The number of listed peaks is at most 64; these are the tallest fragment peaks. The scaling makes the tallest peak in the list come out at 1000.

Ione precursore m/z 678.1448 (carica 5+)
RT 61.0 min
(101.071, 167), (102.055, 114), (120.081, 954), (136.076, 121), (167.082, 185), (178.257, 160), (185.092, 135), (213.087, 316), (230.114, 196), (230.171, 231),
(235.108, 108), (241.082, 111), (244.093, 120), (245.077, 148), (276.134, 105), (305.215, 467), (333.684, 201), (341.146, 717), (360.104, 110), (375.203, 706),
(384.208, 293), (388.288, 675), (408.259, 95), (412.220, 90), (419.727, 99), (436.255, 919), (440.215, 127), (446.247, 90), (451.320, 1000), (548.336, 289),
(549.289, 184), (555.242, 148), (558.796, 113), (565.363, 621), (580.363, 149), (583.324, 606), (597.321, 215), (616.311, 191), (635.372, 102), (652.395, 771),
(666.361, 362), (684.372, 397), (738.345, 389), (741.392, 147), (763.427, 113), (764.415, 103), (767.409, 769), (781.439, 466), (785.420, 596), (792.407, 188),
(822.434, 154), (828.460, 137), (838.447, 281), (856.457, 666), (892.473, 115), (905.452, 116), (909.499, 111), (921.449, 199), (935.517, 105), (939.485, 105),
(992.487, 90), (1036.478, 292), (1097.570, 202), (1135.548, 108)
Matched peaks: 451.320 = y1 +K(+304.21), 565.363 = y2 +N, 652.395 = y3 +S, 781.439 = y4 +E, 909.499 = y5 +Q, 436.255 = b1 +(+304.21)-M, 583.324 = b2 +F, 684.372 = b3 +T, 785.420 = b4 +T, 856.457 = b5 +A, 548.336 = y2-NH3, 635.372 = y3-NH3, 763.427 = y4-H2O, 764.415 = y4-NH3, 892.473 = y5-NH3, 446.247 = y5-H2O++, 666.361 = b3-H2O, 767.409 = b4-H2O, 838.447 = b5-H2O, 408.259 = a1, 828.460 = a5, 185.092 = PD-CO internal, 213.087 = PD internal, 244.093 = DQ internal, 245.077 = ED internal, 276.134 = FQ internal, 341.146 = PDQ internal, 360.104 = DED internal, 440.215 = PDQV internal, 555.242 = PDQVD internal, 792.407 = DK(+304.21)ED internal, 101.071 = imm(Q), 102.055 = imm(E), 120.081 = imm(F), 305.215 = whole tag
Best hit: (+304.21)-MFTTAPDQVDK(+304.21)EDEDFQESNK(+304.21) [very high]
Calculated monoisotopic mass: 3385.6806 Da
Share of listed intensity explained: 68%
Bonds covered: 10 of 20
Source protein: Ceruloplasmin (Cp, Q61147)
Position in protein: 594-614
Observed mass: 3385.688 Da
Order not fixed by the main ion series: P6-F16

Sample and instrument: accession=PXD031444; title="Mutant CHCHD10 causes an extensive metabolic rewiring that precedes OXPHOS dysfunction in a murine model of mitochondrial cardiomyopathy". Sampled organism(s): Mus musculus. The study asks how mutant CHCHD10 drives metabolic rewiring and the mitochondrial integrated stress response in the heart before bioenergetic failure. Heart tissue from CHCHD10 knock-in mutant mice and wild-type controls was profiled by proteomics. The sample: material: heart. Digestion: trypsin. Acquisition: HCD on Orbitrap Fusion Lumos.